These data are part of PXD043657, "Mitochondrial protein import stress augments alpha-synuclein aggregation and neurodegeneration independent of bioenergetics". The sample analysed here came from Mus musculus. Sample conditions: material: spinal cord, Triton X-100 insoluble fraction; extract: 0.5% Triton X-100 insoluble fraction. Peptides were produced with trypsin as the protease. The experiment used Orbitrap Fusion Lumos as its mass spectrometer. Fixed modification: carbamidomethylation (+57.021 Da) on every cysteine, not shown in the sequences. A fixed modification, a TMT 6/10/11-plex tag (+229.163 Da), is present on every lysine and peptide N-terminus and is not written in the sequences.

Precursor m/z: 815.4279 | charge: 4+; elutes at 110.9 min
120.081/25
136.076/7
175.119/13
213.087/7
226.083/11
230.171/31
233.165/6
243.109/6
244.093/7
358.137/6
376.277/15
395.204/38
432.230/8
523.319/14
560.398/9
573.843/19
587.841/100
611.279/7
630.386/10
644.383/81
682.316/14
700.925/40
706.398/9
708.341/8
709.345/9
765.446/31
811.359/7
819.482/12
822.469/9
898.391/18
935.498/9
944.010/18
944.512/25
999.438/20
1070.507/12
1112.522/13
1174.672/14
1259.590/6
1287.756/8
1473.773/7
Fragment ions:
- y1, 175.119
- y3, 395.204
- y5, 611.279
- y6, 682.316
- y7, 811.359
- y8, 898.391
- y9, 999.438
- y10, 1112.522
- y11, 1259.590
- b5^2+, 523.319
- b6, 1174.672
- b6^2+, 587.841
- b7, 1287.756
- b7^2+, 644.383
- b8^2+, 700.925
- b9^2+, 765.446
- b10^2+, 822.469
- b12^2+, 944.010
- b12-17^2+, 935.498
- internal EN-18, 226.083
- internal NQ, 243.109
- internal EN, 244.093
- internal NQD, 358.137
- imm. F, 120.081
- imm. Y, 136.076
- cleaved tag, 230.171
- b12^2+ isotope, 944.512
Possible sequences: {"KLSEEEILENQDLFLTSEATDYGR": 0.99}
Calculated monoisotopic mass: 3257.6709 Da
Backbone bonds with an ion: 16 of 23
Protein match: Reticulocalbin-2 (Rcn2, Q8BP92)
Protein positions: 285-308
Species: Mus musculus
Measured neutral mass: 3257.682 Da
Order taken from the database: K1-E5, Q11-D12, T20-D21, Y22-G23